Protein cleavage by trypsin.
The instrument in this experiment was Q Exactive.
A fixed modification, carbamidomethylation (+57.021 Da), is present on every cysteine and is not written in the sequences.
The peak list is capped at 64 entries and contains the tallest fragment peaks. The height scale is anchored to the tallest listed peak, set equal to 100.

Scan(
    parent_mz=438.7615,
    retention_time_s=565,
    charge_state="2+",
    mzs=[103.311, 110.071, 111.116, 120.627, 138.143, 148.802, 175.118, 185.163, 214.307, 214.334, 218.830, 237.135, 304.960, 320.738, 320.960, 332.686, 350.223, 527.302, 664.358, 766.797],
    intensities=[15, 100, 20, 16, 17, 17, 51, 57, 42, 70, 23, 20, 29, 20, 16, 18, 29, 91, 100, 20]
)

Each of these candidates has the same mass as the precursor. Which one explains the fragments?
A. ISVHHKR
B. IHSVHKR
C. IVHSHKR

Pick C, IVHSHKR.

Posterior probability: 95%
Interpreted peaks: immonium H at 110.071; y1 at 175.118; a2 at 185.163; internal VH at 237.135; y5^2 at 332.686; b3 at 350.223; y4 at 527.302; y5 at 664.358